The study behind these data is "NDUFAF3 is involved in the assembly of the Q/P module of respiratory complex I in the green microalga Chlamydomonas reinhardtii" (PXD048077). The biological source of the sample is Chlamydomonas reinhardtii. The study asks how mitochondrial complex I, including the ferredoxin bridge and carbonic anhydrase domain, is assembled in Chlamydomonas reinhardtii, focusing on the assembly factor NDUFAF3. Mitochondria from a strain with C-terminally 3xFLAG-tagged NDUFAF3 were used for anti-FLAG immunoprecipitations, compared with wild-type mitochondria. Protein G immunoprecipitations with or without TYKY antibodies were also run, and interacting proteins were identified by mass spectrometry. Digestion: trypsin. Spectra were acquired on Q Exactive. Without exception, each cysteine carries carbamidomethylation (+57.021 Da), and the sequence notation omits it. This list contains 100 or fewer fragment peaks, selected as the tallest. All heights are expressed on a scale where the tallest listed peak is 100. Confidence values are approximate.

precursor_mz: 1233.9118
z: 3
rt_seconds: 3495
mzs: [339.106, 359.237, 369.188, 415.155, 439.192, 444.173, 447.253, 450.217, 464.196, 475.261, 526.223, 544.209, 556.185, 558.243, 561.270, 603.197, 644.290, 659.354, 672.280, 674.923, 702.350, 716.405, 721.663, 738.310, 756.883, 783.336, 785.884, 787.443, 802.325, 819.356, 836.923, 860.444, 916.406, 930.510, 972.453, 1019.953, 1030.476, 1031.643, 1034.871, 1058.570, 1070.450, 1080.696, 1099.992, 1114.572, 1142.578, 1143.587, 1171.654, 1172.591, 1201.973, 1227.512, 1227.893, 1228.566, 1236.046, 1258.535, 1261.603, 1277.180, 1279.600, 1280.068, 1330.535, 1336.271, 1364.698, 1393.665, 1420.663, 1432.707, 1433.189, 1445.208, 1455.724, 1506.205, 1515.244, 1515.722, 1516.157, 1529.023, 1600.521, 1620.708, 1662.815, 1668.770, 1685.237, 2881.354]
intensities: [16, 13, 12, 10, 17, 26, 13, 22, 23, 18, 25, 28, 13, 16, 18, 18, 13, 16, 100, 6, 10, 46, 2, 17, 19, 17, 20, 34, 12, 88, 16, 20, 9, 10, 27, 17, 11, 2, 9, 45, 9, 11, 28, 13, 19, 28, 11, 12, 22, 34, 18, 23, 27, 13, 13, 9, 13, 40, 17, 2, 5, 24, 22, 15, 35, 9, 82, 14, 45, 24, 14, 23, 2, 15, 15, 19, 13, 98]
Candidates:
  NAEEEVFPLLSDWLDEQDGGPADNEAAAAAVAASAR (prob. 90%)
Chemical formula: C158H239N43O60; Theoretical neutral mass: 3698.6972 Da; Share of listed intensity explained: 43%; Protein match: AB hydrolase-1 domain-containing protein (CHLRE_10g451100v5, A0A2K3DB73); Residues: 458-493; Protein's organism: Chlamydomonas reinhardtii
Peak labels: 444.173 b4 | 475.261 y5 | 556.185 b5-NH3 | 644.290 a6 | 672.280 b6 | 716.405 y8 | 756.883 y17++ | 787.443 y9 | 802.325 b7-NH3 | 819.356 b7 | 916.406 b8 | 1019.953 y22-H2O++ | 1058.570 y12 | 1114.572 a10 | 1142.578 b10 | 1172.591 y13 | 1227.893 prec-H2O+++ | 1236.046 y25++ | 1455.724 y16 | 1506.205 y30-NH3++ | 2881.354 y29